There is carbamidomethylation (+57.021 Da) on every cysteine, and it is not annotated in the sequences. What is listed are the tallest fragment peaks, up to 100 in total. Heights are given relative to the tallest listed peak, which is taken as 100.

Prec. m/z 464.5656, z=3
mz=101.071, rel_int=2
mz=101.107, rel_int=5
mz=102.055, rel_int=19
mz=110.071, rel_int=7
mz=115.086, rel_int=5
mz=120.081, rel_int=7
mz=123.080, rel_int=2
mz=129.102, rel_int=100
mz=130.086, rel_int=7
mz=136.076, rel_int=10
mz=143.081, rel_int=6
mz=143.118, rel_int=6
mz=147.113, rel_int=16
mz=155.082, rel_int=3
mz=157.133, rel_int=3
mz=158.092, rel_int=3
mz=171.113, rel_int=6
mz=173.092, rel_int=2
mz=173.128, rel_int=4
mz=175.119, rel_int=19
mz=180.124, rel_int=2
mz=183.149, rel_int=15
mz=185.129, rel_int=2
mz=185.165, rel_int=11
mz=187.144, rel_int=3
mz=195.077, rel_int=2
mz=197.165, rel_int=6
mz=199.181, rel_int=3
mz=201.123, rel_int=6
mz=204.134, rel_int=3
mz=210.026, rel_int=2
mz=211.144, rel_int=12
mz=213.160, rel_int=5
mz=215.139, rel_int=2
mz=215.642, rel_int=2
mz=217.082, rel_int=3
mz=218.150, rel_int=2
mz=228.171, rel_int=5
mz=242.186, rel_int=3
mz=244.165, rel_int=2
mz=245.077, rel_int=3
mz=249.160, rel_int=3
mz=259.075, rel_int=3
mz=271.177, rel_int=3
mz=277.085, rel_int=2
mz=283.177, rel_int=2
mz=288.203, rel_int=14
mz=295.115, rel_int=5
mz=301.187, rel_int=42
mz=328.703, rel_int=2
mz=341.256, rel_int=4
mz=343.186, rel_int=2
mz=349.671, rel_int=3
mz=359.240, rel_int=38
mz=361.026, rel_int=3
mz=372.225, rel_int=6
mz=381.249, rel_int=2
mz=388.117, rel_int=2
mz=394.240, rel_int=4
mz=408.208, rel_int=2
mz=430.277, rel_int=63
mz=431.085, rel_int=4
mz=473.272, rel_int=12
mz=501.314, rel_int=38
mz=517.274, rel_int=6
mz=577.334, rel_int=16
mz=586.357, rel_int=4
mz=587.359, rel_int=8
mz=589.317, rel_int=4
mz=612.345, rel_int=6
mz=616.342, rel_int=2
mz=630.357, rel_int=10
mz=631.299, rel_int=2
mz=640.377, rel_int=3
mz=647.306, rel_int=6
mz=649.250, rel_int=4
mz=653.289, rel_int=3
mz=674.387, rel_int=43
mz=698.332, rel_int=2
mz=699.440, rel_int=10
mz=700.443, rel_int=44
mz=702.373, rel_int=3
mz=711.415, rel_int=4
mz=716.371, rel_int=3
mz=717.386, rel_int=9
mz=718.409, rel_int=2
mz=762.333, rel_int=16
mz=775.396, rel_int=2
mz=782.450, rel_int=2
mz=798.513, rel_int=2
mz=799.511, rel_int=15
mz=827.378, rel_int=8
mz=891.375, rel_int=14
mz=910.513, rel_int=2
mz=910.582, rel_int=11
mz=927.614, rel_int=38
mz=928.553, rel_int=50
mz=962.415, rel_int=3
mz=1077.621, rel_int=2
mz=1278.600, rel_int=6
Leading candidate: LKEM[Oxidation]EDEAAALR, probability 0.99
Elemental formula: C57H98N16O22S
Theoretical neutral mass: 1390.6762 Da
Error: -0.9 ppm
Bond coverage: 9 of 11
Observed mass: 1390.675 Da
Order not fixed by the main ion series: E3-E5
Peaks accounted for: 101.107 is imm. K, 102.055 is imm. E, 158.092 is y1-NH3, 175.119 is y1, 180.124 is y3²⁺, 215.642 is y4²⁺, 242.186 is b2, 271.177 is y2-NH3, 288.203 is y2, 359.240 is y3, 430.277 is y4, 501.314 is y5, 612.345 is y6-H2O, 630.357 is y6, 647.306 is b5, 698.332 is b6-CH4SO, 762.333 is b6, 827.378 is b7-CH4SO, 891.375 is b7, 962.415 is b8, 1278.600 is y11

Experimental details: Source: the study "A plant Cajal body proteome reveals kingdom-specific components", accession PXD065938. This sample is of Nicotiana benthamiana origin. Conditions of this sample: material: leaf nuclear fractions and isolated Cajal bodies; extract: fluorescence-activated sorted nuclei and particles, crosslink reversed; method: label-free, Orbitrap Exploris 480, top20 HCD; pooled peak list. The digesting enzyme was trypsin. Fragments with a clear isotope pattern were recalculated as singly charged ions.